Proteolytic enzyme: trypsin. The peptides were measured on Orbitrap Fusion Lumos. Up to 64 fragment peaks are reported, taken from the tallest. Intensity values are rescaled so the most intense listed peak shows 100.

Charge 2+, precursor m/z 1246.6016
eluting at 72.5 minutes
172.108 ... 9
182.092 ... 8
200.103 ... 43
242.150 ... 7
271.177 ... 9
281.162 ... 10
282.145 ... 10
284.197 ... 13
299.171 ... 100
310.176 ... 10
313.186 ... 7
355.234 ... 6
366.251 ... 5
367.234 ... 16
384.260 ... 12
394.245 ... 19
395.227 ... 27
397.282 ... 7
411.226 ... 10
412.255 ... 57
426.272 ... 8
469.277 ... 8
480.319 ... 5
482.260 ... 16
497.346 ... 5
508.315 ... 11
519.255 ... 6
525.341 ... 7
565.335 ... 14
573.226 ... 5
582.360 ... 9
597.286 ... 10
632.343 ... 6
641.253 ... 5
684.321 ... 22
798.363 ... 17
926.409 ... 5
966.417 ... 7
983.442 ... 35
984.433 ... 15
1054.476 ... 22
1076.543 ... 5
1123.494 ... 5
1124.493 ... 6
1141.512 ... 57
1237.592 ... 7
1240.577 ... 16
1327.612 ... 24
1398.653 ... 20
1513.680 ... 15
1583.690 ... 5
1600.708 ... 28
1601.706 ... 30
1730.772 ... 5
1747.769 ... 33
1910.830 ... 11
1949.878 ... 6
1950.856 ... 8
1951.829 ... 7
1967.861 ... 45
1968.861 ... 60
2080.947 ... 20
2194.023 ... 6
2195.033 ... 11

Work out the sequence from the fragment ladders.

At charge 2+, a precursor m/z of 1246.6016 gives a neutral mass of 2491.189 Da.

y ladder, read from the C-terminal end, beginning with water plus a proton (19.018):
y2 310.176: +291.158 = a gap (could be K + Y, in either order)
y3 411.226: +101.050 = T
y4 482.260: +71.034 = A
y5 597.286: +115.026 = D
y6 684.321: +87.035 = S
y7 798.363: +114.042 = N
y9 983.442: +185.079 = a gap (could be A + N, or G + Q, in either order)
y10 1054.476: +71.034 = A
y11 1141.512: +87.036 = S
y12 1240.577: +99.065 = V
y13 1327.612: +87.035 = S
y14 1398.653: +71.041 = A
y15 1513.680: +115.027 = D
y16 1600.708: +87.028 = S
y17 1747.769: +147.061 = F
y18 1910.830: +163.061 = Y
y19 1967.861: +57.031 = G
y20 2080.947: +113.086 = L/I
y21 2194.023: +113.076 = L/I
From the final y ion to the whole peptide (MH+): 298.17 = a gap that this step does not resolve

Start at 1.007 (a proton) and follow the b series from the N-terminus:
b2 200.103: +199.096 = a gap (could be A + Q, in either order)
b3 299.171: +99.068 = V
b4 412.255: +113.084 = L/I
b5 525.341: +113.086 = L/I
b6 582.360: +57.019 = G

These steps get as far as (199.096 Da)VLLGYFSDASVSA(185.079 Da)NSDAT(291.158 Da), leaving the gaps open. L stands for leucine or isoleucine, which have the same mass.

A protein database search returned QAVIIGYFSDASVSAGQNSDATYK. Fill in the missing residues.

199.096: QA, 199.096 by calculation
185.079: GQ, 185.080 by calculation
291.158: YK, 291.158 by calculation
The peptide's calculated mass is 2491.187 Da.

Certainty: 0.99
Interpreted peaks:
310.18 y2
411.23 y3
482.26 y4
597.29 y5
684.32 y6
798.36 y7
983.44 y9
1054.48 y10
1141.51 y11
1240.58 y12
1327.61 y13
1398.65 y14
1513.68 y15
1600.71 y16
1747.77 y17
1910.83 y18
1967.86 y19
984.43 y19 2+
2080.95 y20
2194.02 y21
200.10 b2
299.17 b3
412.26 b4
525.34 b5
582.36 b6
966.42 y9-NH3
1123.49 y11-H2O
1124.49 y11-NH3
1583.69 y16-NH3
182.09 b2-H2O
281.16 b3-H2O
282.15 b3-NH3
394.25 b4-H2O
395.23 b4-NH3
508.32 b5-NH3
565.34 b6-NH3
1076.54 b10-H2O
172.11 a2
271.18 a3
384.26 a4
497.35 a5
1237.59 parent-H2O 2+
284.20 int. AVI
397.28 int. AVII
1601.71 y16 isotope
1968.86 y19 isotope
2195.03 y21 isotope